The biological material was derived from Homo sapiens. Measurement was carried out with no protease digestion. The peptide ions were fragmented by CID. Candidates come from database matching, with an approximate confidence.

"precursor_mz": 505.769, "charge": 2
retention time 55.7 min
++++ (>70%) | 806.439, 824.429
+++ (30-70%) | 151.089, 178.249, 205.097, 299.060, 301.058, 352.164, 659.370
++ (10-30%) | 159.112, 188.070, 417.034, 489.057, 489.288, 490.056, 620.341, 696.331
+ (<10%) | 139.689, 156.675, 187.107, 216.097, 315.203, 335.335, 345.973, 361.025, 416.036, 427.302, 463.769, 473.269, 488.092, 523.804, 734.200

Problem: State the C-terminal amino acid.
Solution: The residue is tryptophan (W).

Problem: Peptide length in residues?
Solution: It contains 9 residues.

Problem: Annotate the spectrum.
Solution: 205.097 y1, 352.164 y2, 696.331 y6, 824.429 y7, 187.107 b2, 315.203 b3, 473.269 b5, 659.370 b7, 806.439 b8, 159.112 a2

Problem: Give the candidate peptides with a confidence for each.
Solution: SVKTGSVFW [very high]

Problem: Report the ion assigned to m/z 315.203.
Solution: m/z 315.203 is assigned as b3, that is, the first 3 residues (SVK), charge 1+.

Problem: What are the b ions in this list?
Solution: b2, b3, b5, b7 and b8.

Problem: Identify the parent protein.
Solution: Dolichyl-diphosphooligosaccharide--protein glycosyltransferase subunit STT3B (STT3B, Q8TCJ2), residues 240 to 248.

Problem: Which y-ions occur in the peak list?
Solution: y1, y2, y6 and y7.